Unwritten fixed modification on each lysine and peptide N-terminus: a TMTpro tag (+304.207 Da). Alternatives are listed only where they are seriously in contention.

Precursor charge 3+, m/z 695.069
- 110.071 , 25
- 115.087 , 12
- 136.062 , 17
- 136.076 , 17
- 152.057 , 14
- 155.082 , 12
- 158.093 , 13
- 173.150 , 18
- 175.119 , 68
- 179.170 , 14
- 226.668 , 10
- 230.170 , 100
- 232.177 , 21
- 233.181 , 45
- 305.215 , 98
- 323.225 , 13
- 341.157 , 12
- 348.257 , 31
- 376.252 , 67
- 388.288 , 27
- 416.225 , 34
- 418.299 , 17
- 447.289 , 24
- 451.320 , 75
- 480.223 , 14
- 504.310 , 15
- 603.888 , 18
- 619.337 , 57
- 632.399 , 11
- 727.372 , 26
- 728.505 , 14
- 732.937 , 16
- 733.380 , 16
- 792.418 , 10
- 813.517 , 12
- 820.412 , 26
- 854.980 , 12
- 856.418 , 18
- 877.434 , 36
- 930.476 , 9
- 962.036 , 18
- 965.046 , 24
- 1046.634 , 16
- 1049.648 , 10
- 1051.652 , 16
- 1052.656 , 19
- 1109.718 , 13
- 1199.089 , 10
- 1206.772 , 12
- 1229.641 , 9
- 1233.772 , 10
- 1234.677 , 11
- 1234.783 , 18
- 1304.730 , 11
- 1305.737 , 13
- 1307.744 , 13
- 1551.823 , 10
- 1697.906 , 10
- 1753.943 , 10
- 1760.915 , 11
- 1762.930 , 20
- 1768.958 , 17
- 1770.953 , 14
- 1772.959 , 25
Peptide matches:
1. AAGDGGSGPPEKK 99%
Chemical formula: C72[13C]21H154N18[15N]6O28
Share of listed intensity explained: 37%
Bond coverage: 9 of 12
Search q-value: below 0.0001
Identified fragments: intact tag = 305.215 | y1 = 451.320 | b1 = 376.252 | b4 = 619.337 | b8 = 877.434 | a1 = 348.257 | b7 = 820.412 | b2 = 447.289 | y5++ = 603.888 | y9++ = 732.937 | b6 = 733.380 | b3 = 504.310 | y4 = 1109.718 | y5 = 1206.772 | y6++ = 632.399 | a7 = 792.418

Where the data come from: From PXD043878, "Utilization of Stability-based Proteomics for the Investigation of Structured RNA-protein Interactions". The sample analysed here came from Homo sapiens. Recorded for this sample: strain: LNCaP; material: nuclear lysate. Digestion: trypsin. The instrument in this experiment was Orbitrap Exploris 480; ions were fragmented by HCD.